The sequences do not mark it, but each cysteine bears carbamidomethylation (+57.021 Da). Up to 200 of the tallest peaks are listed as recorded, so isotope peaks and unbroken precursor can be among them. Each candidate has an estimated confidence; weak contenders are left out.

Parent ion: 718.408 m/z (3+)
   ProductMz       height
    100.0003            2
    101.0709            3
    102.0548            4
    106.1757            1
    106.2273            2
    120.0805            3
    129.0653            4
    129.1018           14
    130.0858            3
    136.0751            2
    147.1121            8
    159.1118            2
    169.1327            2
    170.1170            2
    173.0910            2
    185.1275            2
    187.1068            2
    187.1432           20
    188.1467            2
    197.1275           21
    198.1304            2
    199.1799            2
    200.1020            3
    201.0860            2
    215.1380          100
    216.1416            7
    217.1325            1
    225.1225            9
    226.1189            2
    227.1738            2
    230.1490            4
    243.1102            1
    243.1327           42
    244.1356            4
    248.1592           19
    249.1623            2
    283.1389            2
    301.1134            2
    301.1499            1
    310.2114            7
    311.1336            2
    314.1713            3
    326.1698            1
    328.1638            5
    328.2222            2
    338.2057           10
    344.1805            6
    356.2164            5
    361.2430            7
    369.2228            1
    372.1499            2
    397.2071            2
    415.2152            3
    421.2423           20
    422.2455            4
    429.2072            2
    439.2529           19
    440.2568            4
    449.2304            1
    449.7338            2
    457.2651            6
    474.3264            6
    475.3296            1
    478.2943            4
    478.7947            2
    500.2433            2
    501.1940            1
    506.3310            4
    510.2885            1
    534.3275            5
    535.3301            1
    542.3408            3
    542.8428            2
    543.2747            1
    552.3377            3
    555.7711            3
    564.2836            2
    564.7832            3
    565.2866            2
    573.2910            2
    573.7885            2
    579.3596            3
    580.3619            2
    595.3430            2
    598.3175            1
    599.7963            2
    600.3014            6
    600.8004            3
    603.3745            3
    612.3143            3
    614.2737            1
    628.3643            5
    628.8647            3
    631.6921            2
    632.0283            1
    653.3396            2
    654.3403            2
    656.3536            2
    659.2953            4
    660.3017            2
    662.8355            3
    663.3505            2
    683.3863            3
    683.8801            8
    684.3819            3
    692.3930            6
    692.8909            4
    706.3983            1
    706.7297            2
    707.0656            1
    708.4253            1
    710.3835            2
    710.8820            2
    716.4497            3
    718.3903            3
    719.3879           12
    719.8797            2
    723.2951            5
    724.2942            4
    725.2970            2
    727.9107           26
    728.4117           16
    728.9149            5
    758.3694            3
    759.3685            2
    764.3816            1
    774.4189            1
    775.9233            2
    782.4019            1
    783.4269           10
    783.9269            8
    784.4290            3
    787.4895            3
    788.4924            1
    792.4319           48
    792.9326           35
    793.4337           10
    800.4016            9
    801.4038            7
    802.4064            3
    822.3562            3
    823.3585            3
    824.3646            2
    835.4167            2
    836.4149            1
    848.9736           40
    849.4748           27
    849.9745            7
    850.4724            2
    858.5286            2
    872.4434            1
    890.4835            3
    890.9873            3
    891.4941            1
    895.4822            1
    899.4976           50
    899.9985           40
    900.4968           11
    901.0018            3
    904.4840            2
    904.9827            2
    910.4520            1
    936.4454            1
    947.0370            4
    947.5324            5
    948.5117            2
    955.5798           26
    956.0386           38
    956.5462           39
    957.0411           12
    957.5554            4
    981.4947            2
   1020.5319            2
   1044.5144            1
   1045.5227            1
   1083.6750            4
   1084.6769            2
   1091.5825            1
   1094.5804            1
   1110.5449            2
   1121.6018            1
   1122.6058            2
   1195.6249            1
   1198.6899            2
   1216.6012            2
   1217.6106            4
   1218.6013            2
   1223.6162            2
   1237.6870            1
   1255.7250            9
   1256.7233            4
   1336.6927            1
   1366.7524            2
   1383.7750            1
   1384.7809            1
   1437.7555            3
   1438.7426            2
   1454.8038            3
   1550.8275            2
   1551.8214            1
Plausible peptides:
* EILTIEAQGDKPAALELLTK 0.99
PTMs: none
Calculated monoisotopic mass: 2152.1991 Da
Intensity explained: 73%
Cleavages seen: 18 of 19
Matched peaks: immonium Q 101.0709 | a1 102.0548 | y1-H2O 129.1018 | y1-NH3 130.0858 | y1 147.1121 | internal EA-CO 173.0910 | internal AL 185.1275 | internal IL-CO 199.1799 | internal AQ 200.1020 | internal EA 201.0860 | a2 215.1380 | a2 isotope 216.1416 | b2-H2O 225.1225 | internal IL 227.1738 | y2-H2O 230.1490 | b2 243.1327 | b2 isotope 244.1356 | y2 248.1592 | y2 isotope 249.1623 | internal QGD 301.1134 | internal GDK 301.1499 | internal IEA 314.1713 | internal TIE-H2O 326.1698 | a3 328.2222 | b3-H2O 338.2057 | internal TIE 344.1805 | b3 356.2164 | y3 361.2430 | internal AQGD 372.1499 | internal TIEA 415.2152 | internal QGDK 429.2072 | b4-H2O 439.2529 | b4-H2O isotope 440.2568 | b4 457.2651 | y4 474.3264 | y4 isotope 475.3296 | y9++ 478.2943 | y9++ isotope 478.7947 | y10++ 542.3408 | y10++ isotope 542.8428 | b5-H2O 552.3377 | internal PAALEL 595.3430 | y5 603.3745 | y12++ 628.3643 | y12++ isotope 628.8647 | y13-H2O++ 683.3863 | y13-NH3++ 683.8801 | y13-NH3++ isotope 684.3819 | y13++ 692.3930 | y13++ isotope 692.8909 | y6 716.4497 | y14++ 727.9107 | y14++ isotope 728.4117 | y14++ 2nd isotope 728.9149 | b15++ 775.9233 | y15-H2O++ 783.4269 | y15-H2O++ isotope 783.9269 | y15-H2O++ 2nd isotope 784.4290 | y7 787.4895 | y7 isotope 788.4924 | y15++ 792.4319 | y15++ isotope 792.9326 | y15++ 2nd isotope 793.4337 | y16++ 848.9736 | y16++ isotope 849.4748 | y16++ 2nd isotope 849.9745 | y16++ 3rd isotope 850.4724 | y8 858.5286 | y17++ 899.4976 | y17++ isotope 899.9985 | y17++ 2nd isotope 900.4968 | y17++ 3rd isotope 901.0018 | y18-H2O++ 947.0370 | y18-NH3++ 947.5324 | y9 955.5798 | y18++ 956.0386 | y18++ isotope 956.5462 | y18++ 2nd isotope 957.0411 | y10 1083.6750 | y10 isotope 1084.6769 | y11 1198.6899 | y12 1255.7250 | y12 isotope 1256.7233 | y13-NH3 1366.7524 | y13 1383.7750 | y13 isotope 1384.7809 | b14 1437.7555 | y14 1454.8038 | b15 1550.8275 | b15 isotope 1551.8214

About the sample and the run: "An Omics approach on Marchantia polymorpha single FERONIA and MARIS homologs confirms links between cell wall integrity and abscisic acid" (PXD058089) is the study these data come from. Biological source: Marchantia polymorpha. Conditions of this sample: run type: fraction series; material: thallus with rhizoids; pooled conditions: Tak-1, Tak-2, Mpfer-1, Mpmri-1; extract: strong cation exchange fractionation; fraction: SCX fraction 7. The digesting enzyme was trypsin. The peptide ions were fragmented by HCD; the mass spectrometer was Q Exactive Plus.